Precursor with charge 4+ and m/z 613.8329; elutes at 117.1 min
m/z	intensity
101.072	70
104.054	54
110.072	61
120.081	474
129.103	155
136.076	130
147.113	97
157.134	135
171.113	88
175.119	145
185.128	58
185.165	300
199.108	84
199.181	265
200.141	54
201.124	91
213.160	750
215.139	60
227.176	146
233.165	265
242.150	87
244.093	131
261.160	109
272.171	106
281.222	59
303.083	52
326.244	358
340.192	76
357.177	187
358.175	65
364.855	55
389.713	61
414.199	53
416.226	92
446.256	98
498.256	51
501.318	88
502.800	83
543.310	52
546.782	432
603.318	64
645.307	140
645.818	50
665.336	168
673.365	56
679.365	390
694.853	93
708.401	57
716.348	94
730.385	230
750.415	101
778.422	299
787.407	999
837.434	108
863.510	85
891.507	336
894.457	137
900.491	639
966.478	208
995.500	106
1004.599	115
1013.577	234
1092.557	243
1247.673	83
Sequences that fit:
1. RPGPAGELLLQDIPTGSAPAAQHR	99%
Molecular formula: C106H174N34O33
Matched intensity: 33%
From protein: Receptor-type tyrosine-protein phosphatase-like N (PTPRN, Q16849)
Protein positions: 133-156
Taxon: Homo sapiens
Measured neutral mass: 2451.302 Da
Order taken from the database: R1-E7, Q11-D12, S17-A18, P19-H23
Peak labels:
ion	m/z
y1	175.119
y6	679.365
y8	837.434
y9	894.457
y10	995.500
y10^2	498.256
y11	1092.557
y11^2	546.782
y11^3	364.855
y12^2	603.318
b7	665.336
b8	778.422
b8^2	389.713
b9	891.507
b9^2	446.256
b10	1004.599
b10^2	502.800
b12	1247.673
y14-NH3^2	716.348
a9	863.510
internal-LQD	357.177
internal-PTGSA	414.199
immonium Q	101.072
immonium H	110.072

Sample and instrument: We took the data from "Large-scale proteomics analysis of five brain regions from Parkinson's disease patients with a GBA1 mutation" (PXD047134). The sample analysed here came from Homo sapiens. Recorded for this sample: material: brain tissue; clinical group: idiopathic Parkinson's disease. Digestion of the proteins employed trypsin. Note that the data were acquired on Q Exactive HF with HCD fragmentation.